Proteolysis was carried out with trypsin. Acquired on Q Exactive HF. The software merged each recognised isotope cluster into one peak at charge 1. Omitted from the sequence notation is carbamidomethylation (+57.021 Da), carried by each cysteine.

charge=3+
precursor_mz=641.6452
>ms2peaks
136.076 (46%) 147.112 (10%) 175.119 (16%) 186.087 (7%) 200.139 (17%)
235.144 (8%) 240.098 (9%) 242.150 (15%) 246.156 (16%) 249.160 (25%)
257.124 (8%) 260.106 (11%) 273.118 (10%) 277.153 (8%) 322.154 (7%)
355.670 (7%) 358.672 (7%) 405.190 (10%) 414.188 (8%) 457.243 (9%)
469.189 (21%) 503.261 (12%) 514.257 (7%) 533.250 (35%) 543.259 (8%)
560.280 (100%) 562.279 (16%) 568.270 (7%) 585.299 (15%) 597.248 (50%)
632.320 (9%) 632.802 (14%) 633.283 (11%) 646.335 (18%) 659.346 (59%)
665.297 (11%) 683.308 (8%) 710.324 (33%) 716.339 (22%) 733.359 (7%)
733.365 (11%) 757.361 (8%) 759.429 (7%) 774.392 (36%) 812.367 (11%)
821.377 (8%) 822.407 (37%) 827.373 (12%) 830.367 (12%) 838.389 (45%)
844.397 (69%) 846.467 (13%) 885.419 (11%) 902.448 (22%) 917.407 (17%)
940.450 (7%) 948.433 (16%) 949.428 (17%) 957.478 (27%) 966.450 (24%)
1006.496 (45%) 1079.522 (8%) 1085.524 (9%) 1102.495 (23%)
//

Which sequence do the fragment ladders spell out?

Converting the precursor at m/z 641.6452 (3+) to neutral mass gives 1921.914 Da.

y ladder, read from the C-terminal end, beginning with water plus a proton (19.018):
y1 175.119: +156.101 = R
y2 322.154: +147.035 = M(+15.99)
y3 469.189: +147.035 = M(+15.99)
y4 597.248: +128.059 = Q
y5 710.324: +113.076 = L/I
y6 838.389: +128.065 = Q
y7 966.450: +128.061 = Q
y8 1079.522: +113.072 = L/I
Between the last y ion and the whole peptide (MH+): 843.40 = a gap, left open

b ions: N-terminus first, starting mass one proton (1.007):
b2 200.139: +199.132 = a gap that could be A + K
b4 457.243: +257.104 = a gap that could be A + W, or E + Q
b5 585.299: +128.056 = Q
b6 716.339: +131.040 = M
b7 844.397: +128.058 = Q
b8 957.478: +113.081 = L/I

So far the sequence reads [gap 199.132][gap 257.104]QMQLQQLQM[Oxidation]M[Oxidation]R, with masses in place of the unread parts. L is written for L/I.

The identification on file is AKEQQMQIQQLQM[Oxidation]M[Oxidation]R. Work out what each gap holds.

199.132 = AK (calculated 199.132)
257.104 = EQ (calculated 257.101)
Calculated mass 1921.917 Da; observed 1921.914 Da.

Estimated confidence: 99%
Fragment annotation:
  175.12 y1+
  200.14 b2+
  322.15 y2+
  355.67 y5++
  358.67 b6++
  405.19 y3-CH4SO+
  414.19 b7-NH3++
  457.24 b4+
  469.19 y3+
  533.25 y4-CH4SO+
  568.27 b5-NH3+
  585.30 b5+
  597.25 y4+
  646.34 y5-CH4SO+
  710.32 y5+
  716.34 b6+
  774.39 y6-CH4SO+
  827.37 b7-NH3+
  838.39 y6+
  844.40 b7+
  902.45 y7-CH4SO+
  940.45 b8-NH3+
  949.43 y7-NH3+
  957.48 b8+
  966.45 y7+
  1079.52 y8+